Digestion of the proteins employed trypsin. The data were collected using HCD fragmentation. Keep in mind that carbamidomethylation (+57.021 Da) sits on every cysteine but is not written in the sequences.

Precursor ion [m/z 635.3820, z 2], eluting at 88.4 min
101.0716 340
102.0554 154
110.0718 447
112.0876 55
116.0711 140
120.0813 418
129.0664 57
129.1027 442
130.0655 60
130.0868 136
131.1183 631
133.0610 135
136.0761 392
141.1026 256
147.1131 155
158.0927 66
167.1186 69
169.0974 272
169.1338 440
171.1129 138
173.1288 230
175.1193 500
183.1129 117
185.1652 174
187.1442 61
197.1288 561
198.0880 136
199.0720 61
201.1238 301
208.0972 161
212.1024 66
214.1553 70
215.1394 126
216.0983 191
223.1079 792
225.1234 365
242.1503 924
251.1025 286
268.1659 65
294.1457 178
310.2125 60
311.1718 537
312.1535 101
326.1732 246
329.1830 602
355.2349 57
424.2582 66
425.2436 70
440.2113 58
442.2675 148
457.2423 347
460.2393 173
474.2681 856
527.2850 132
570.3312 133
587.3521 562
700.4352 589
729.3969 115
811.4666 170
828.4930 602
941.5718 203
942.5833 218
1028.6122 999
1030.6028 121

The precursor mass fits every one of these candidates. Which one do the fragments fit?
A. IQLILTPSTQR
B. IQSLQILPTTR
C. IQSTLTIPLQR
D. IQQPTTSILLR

B; IQSLQILPTTR. Matched b and y ions: 4 for A, 11 for B, 5 for C and 3 for D.

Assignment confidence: near certain, 99%
Fragment assignments:
175.1193: y1+
474.2681: y4+
587.3521: y5+
700.4352: y6+
828.4930: y7+
941.5718: y8+
1028.6122: y9+
242.1503: b2+
329.1830: b3+
442.2675: b4+
570.3312: b5+
158.0927: y1-NH3+
457.2423: y4-NH3+
811.4666: y7-NH3+
225.1234: b2-NH3+
311.1718: b3-H2O+
312.1535: b3-NH3+
424.2582: b4-H2O+
425.2436: b4-NH3+
214.1553: a2+
173.1288: internal SL-CO
183.1129: internal SL-H2O
198.0880: internal QS-H2O
201.1238: internal SL
216.0983: internal QS
355.2349: internal LQI
101.0716: immonium Q
112.0876: immonium R-NH3
942.5833: y8+ isotope